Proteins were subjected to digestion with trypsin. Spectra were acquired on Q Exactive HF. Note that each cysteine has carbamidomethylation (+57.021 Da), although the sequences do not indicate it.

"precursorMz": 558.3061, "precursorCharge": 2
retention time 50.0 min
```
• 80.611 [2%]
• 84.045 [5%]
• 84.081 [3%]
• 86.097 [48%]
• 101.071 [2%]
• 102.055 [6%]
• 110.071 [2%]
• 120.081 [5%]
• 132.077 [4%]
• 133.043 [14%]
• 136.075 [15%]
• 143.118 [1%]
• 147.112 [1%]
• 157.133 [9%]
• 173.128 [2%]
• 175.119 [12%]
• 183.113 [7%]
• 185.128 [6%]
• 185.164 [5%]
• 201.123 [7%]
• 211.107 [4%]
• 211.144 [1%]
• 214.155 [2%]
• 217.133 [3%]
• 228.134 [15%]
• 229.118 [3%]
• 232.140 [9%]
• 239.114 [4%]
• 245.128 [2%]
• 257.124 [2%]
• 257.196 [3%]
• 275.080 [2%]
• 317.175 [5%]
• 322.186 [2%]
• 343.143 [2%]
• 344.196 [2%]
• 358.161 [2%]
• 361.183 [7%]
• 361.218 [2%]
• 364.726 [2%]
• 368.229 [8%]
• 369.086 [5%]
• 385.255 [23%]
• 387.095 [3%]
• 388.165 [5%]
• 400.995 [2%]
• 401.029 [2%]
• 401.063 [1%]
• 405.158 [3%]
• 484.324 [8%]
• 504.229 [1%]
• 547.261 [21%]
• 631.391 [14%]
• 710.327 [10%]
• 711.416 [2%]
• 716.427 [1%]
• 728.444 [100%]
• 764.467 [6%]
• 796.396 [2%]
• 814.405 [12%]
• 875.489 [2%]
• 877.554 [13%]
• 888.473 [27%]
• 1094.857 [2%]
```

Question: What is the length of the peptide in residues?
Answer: Residues: 9.

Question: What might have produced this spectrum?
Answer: LNCPFVPIR, 99%

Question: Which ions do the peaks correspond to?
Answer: 86.10 is immonium L/I, 120.08 is immonium F, 133.04 is immonium C(cam), 175.12 is y1, 211.11 is b2-17, 211.14 is internal-PI, 217.13 is internal-PF-28, 228.13 is b2, 245.13 is internal-PF, 275.08 is internal-NC, 344.20 is internal-PFV, 364.73 is y6(2+), 368.23 is y3-17, 385.26 is y3, 388.17 is b3, 405.16 is internal-CPF, 484.32 is y4, 504.23 is internal-CPFV, 631.39 is y5, 711.42 is y6-17, 728.44 is y6, 888.47 is y7